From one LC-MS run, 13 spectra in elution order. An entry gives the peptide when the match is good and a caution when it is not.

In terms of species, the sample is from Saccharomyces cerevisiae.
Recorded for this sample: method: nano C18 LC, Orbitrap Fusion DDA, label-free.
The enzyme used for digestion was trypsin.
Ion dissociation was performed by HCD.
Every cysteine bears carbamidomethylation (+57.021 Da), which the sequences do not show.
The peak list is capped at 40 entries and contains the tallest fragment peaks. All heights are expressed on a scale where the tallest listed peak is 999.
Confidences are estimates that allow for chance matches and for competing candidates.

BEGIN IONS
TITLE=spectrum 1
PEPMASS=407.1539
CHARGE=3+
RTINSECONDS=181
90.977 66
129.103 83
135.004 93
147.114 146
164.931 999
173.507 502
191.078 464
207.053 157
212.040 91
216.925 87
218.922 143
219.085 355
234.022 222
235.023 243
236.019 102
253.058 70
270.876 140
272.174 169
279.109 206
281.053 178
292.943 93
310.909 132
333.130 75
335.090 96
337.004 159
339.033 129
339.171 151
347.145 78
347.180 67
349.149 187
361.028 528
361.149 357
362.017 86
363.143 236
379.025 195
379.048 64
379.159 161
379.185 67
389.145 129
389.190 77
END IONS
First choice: unidentified

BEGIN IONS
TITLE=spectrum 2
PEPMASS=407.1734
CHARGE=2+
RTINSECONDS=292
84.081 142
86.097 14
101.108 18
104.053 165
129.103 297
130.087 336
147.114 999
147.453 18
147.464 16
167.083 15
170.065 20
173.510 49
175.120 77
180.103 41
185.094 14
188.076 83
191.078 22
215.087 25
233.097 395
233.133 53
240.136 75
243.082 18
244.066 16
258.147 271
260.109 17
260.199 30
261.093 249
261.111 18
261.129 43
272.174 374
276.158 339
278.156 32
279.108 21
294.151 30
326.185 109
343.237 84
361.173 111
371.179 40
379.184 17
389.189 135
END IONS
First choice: unassigned

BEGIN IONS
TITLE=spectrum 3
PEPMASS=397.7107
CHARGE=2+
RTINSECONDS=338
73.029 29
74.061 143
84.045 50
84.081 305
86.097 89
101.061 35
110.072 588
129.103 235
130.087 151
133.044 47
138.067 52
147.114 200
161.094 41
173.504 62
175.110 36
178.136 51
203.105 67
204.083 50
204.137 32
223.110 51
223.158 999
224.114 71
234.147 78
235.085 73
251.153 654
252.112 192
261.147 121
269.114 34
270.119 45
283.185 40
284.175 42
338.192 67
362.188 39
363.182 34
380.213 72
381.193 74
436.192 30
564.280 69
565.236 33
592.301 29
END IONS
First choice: KMEATSK
Certainty: very likely, 90%
Other possibilities: nothing close
Marked peaks:
84.081 imm K-NH3
129.103 y1-H2O
147.114 y1
130.087 y1-NH3
74.061 imm T
234.147 y2
84.045 imm E-H2O

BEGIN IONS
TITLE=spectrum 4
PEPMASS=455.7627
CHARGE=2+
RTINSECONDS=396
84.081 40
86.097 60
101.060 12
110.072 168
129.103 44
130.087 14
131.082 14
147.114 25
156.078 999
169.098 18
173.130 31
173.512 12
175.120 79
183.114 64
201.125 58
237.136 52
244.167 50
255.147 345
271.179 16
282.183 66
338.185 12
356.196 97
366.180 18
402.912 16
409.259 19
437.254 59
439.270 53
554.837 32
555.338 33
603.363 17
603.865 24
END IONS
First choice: KEHDLLR
Certainty: toss-up, 60%
Other possibilities: nothing close
Marked peaks:
110.072 imm H
175.120 y1
86.097 imm L/I
84.081 imm K-NH3
271.179 y2-NH3

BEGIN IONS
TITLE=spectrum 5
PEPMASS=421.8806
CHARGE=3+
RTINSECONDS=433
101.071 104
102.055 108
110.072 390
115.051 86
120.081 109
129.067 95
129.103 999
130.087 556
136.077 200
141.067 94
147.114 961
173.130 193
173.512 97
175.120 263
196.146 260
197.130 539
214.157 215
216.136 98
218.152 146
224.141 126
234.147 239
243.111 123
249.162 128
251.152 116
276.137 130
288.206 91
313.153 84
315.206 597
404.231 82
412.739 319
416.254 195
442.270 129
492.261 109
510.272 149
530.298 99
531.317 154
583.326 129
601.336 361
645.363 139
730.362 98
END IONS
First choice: TTNTNSPNSISK
Certainty: very likely, 90%
Other possibilities: nothing close
Marked peaks:
129.103 y1-H2O
147.114 y1
130.087 y1-NH3
234.147 y2
416.254 y4-H2O
645.363 y6
530.298 y5-H2O
216.136 y2-H2O

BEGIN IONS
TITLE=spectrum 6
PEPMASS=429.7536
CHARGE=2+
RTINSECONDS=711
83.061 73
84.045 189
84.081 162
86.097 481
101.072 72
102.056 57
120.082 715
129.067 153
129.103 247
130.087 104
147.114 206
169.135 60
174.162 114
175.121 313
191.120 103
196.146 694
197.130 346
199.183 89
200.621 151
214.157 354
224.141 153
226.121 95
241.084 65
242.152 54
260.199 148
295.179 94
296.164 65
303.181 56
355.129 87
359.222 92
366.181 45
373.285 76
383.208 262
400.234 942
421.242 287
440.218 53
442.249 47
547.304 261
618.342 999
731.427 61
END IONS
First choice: none found

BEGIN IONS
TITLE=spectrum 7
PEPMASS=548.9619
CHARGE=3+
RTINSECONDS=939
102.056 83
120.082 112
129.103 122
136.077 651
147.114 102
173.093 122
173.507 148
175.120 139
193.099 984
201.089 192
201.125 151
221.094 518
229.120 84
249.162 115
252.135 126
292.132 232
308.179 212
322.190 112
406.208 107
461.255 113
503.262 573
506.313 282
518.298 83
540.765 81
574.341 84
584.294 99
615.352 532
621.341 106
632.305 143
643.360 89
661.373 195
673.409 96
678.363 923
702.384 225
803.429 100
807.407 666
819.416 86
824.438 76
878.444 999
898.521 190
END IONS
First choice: EVIHLSYTSPNSGIK
Certainty: very likely, 90%
Other possibilities: nothing close
Marked peaks:
136.077 imm Y
615.352 y6
702.384 y7
308.179 y6++
661.373 b6-H2O
201.125 a2
129.103 y1-H2O
461.255 b4-H2O
147.114 y1
803.429 y8
574.341 b5-H2O
229.120 b2
518.298 y5
102.056 a1
824.438 b7-H2O

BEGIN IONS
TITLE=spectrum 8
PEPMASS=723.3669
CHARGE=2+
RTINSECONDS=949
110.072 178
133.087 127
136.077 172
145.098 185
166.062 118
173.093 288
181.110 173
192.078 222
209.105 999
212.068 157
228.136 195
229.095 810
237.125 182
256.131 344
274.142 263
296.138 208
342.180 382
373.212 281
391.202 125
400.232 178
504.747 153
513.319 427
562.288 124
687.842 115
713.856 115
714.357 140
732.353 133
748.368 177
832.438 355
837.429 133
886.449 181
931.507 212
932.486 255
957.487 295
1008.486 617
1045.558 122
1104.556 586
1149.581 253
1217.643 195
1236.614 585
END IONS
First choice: NNIFATQFHPEK
Certainty: very likely, 90%
Other possibilities: nothing close
Marked peaks:
229.095 b2
1104.556 y9
342.180 b3
957.487 y8
373.212 y3
1217.643 y10
886.449 y7
110.072 imm H
212.068 b2-NH3
714.357 p-H2O++

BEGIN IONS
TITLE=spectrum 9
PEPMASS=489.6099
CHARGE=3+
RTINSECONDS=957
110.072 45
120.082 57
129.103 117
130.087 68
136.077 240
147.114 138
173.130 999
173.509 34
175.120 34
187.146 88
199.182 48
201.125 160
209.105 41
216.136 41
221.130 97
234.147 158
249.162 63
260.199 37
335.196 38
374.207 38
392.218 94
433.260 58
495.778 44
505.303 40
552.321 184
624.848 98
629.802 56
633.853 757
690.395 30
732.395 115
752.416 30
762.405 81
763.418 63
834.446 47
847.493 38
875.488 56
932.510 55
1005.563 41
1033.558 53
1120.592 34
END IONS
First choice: none found

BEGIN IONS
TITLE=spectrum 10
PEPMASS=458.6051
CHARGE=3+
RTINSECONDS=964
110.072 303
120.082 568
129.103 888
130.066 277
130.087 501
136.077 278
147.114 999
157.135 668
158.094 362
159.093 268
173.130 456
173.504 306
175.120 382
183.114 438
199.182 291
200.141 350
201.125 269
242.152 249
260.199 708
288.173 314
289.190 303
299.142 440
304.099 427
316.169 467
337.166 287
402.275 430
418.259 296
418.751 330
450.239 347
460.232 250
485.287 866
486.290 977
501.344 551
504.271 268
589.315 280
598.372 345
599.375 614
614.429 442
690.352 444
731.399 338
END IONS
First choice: NALLISHLHDLK
Certainty: toss-up, 60%
Other possibilities: nothing close
Marked peaks:
147.114 y1
129.103 y1-H2O
260.199 y2
130.087 y1-NH3
158.094 a2
110.072 imm H

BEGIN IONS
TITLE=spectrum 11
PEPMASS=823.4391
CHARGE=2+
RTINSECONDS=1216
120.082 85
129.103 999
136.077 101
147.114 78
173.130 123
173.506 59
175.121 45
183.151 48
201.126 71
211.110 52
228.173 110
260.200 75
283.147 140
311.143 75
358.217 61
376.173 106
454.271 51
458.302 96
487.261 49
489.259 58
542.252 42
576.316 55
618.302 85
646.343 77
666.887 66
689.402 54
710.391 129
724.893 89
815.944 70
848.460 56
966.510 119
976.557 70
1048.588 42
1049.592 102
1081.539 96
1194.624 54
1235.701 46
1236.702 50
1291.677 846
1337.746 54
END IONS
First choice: YFTSVSQQQFAVIK
Certainty: very likely, 90%
Other possibilities: nothing close
Marked peaks:
129.103 y1-H2O
283.147 a2
136.077 imm Y
120.082 imm F
147.114 y1
260.200 y2
311.143 b2
1048.588 y9

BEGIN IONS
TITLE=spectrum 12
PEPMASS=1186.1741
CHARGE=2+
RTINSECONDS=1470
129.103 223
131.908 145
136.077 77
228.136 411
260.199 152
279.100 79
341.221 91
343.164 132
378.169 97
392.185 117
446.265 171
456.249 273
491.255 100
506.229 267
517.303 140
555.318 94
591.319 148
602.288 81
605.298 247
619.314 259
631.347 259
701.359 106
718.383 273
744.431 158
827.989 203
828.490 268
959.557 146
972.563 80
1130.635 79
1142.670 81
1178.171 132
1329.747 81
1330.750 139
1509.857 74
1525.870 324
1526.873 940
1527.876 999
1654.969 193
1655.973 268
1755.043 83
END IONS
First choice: not identified

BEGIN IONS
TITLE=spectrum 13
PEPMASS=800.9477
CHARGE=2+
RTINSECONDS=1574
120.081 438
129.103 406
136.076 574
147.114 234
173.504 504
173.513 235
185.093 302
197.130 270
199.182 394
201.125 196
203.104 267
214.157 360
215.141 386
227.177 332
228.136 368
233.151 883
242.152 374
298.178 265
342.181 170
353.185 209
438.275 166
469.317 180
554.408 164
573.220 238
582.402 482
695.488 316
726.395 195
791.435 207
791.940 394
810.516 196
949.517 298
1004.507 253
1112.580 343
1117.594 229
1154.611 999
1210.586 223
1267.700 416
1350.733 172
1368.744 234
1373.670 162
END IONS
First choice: no peptide assigned